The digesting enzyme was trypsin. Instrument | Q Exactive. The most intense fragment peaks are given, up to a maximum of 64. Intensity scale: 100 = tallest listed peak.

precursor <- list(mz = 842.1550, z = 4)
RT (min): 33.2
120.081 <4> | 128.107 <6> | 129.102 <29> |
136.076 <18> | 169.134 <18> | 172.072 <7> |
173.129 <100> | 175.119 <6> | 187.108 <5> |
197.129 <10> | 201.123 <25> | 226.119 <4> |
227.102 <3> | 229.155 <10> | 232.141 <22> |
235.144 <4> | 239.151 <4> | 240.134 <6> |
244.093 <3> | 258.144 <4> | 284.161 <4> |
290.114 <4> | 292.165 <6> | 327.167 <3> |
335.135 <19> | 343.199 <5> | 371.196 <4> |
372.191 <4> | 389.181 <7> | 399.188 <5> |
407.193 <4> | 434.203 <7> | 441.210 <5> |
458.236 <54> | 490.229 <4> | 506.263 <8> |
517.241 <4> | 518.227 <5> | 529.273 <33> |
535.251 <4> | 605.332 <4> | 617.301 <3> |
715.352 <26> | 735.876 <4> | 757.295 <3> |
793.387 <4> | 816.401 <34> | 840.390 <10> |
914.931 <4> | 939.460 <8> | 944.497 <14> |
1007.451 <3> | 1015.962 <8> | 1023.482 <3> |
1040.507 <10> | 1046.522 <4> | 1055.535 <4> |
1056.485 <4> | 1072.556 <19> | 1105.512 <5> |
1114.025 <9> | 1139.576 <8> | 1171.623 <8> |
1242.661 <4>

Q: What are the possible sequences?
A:
#1 TVGNYVYKDVPVSDNEDNNAVQKTWAPEGR (confident)

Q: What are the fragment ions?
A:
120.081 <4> ? | 128.107 <6> ? | 129.102 <29> ? |
136.076 <18> imm(Y) | 169.134 <18> VP-CO internal | 172.072 <7> GN internal |
173.129 <100> a2 | 175.119 <6> y1 | 187.108 <5> VS internal |
197.129 <10> VP internal | 201.123 <25> b2 | 226.119 <4> ? |
227.102 <3> PE internal | 229.155 <10> ? | 232.141 <22> y2 |
235.144 <4> ? | 239.151 <4> ? | 240.134 <6> b3-H2O |
244.093 <3> NE internal | 258.144 <4> b3 | 284.161 <4> PVS internal |
290.114 <4> ? | 292.165 <6> YK internal | 327.167 <3> ? |
335.135 <19> GNY internal | 343.199 <5> KDV internal | 371.196 <4> ? |
372.191 <4> b4 | 389.181 <7> ? | 399.188 <5> PVSD internal |
407.193 <4> YKD internal | 434.203 <7> VGNY internal | 441.210 <5> y4-NH3 |
458.236 <54> y4 | 490.229 <4> ? | 506.263 <8> VYKD internal |
517.241 <4> b5-H2O | 518.227 <5> b5-NH3 | 529.273 <33> y5 |
535.251 <4> b5 | 605.332 <4> ? | 617.301 <3> ? |
715.352 <26> y6 | 735.876 <4> y13²⁺ | 757.295 <3> ? |
793.387 <4> y14²⁺ | 816.401 <34> y7 | 840.390 <10> ? |
914.931 <4> y16²⁺ | 939.460 <8> ? | 944.497 <14> y8 |
1007.451 <3> y18-NH3²⁺ | 1015.962 <8> y18²⁺ | 1023.482 <3> b9-NH3 |
1040.507 <10> b9 | 1046.522 <4> ? | 1055.535 <4> y9-NH3 |
1056.485 <4> y19-H2O²⁺ | 1072.556 <19> y9 | 1105.512 <5> y20-NH3²⁺ |
1114.025 <9> y20²⁺ | 1139.576 <8> b10 | 1171.623 <8> y10 |
1242.661 <4> y11

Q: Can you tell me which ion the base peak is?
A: The peak at m/z 173.129 is the ion a2, which here means the first 2 residues (TV), charge 1+, minus CO.

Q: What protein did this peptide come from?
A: Serine--tRNA ligase, cytoplasmic (AA0117_g4005, A0A177DJ27, Alternaria alternata), residues 107 to 136.

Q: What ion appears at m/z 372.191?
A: The ion b4 accounts for m/z 372.191: the first 4 residues (TVGN), charge 1+.

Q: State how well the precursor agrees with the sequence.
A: The m/z calculates to 842.1563, so the error is -1.5 ppm.